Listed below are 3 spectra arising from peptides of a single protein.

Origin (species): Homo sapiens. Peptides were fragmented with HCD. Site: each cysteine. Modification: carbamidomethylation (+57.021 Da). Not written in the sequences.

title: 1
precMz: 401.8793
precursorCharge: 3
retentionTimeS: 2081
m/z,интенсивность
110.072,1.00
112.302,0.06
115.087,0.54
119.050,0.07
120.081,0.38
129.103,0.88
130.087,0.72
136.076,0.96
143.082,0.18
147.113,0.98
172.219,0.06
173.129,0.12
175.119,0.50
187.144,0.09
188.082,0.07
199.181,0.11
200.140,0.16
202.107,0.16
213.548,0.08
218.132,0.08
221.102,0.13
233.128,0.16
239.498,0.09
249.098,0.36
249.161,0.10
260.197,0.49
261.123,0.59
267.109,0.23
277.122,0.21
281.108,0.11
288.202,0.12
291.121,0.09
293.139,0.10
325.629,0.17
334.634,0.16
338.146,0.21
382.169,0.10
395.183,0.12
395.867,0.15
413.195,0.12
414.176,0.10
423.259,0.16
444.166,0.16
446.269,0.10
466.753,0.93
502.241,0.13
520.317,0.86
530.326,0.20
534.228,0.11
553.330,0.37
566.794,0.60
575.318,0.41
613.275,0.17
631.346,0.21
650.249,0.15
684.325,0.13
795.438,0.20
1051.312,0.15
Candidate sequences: {"AAEHFQPYIK": "near certain"}
Explained peaks:
110.07 immonium H
147.11 y1
136.08 immonium Y
466.75 y7++
129.10 y1-H2O
520.32 y4
130.09 y1-NH3
566.79 y9++
261.12 int(PY)
115.09 a2
260.20 y2
120.08 immonium F
249.10 int(EH-H2O)
267.11 int(EH)
631.35 y5-NH3
338.15 int(AEH)
795.44 y6
143.08 b2
233.13 int(PY-CO)
423.26 y3
413.20 int(HFQ)
414.18 int(EHF)

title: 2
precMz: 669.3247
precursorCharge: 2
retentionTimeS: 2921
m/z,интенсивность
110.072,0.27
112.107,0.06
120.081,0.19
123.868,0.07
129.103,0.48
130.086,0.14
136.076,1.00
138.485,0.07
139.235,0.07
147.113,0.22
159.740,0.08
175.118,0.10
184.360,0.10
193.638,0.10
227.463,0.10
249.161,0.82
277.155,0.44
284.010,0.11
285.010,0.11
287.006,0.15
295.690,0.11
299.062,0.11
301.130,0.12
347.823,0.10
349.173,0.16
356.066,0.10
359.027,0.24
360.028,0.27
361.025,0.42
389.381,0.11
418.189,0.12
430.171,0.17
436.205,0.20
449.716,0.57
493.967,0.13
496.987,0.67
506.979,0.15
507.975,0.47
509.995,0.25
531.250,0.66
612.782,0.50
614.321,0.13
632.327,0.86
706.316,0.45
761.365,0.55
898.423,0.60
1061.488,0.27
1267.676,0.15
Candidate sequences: {"LYYHEPVSSDK": "near certain"}
Explained peaks:
136.08 immonium Y
632.33 y6
249.16 a2
531.25 y9++
898.42 y8
449.72 y8++
761.37 y7
612.78 y10++
129.10 y1-H2O
706.32 b5
277.16 b2
110.07 immonium H
1061.49 y9
147.11 y1
436.21 y4
430.17 int(YHE)
349.17 y3
130.09 y1-NH3
614.32 y6-H2O
301.13 int(YH)
418.19 y4-H2O

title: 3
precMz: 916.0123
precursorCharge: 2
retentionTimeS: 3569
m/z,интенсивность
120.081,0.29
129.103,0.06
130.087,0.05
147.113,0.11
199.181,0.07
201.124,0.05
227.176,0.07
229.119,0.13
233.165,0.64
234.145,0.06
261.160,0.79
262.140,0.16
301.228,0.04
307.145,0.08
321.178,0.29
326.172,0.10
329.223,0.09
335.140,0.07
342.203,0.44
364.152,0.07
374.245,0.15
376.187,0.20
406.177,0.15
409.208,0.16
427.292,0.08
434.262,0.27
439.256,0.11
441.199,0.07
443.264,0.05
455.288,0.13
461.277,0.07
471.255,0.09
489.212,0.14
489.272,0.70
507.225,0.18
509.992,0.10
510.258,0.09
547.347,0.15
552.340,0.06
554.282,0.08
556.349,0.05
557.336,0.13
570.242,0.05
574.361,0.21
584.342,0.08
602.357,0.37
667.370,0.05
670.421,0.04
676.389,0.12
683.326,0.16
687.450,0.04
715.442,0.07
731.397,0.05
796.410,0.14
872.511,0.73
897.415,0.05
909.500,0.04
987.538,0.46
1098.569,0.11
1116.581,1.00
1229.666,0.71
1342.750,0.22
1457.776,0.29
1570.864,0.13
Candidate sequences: {"FLLDLIEDPVEIISSK": "near certain"}
Explained peaks:
1116.58 y10
261.16 b2
872.51 y8
1229.67 y11
489.27 b4
233.17 a2
987.54 y9
342.20 int(LLD)
602.36 b5
120.08 immonium F
1457.78 y13
321.18 y3
434.26 y4
1342.75 y12
574.36 a5
374.25 b3
547.35 y5
229.12 int(LD)
455.29 int(LLDL)
1570.86 y14
676.39 y6
147.11 y1
439.26 int(PVEI)
1098.57 y10-H2O
326.17 int(PVE)
584.34 b5-H2O
715.44 b6
441.20 int(EDPV)
199.18 int(LL-CO)
227.18 int(LL)
461.28 a4
234.15 y2
552.34 int(PVEII)
129.10 y1-H2O
130.09 y1-NH3
201.12 int(IS)
687.45 a6

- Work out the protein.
  Calsequestrin-2 (CASQ2, O14958).

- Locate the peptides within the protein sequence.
  LYYHEPVSSDK (54-64), FLLDLIEDPVEIISSK (137-152), AAEHFQPYIK (185-194).

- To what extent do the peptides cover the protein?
  37 of 399 residues; coverage 9%.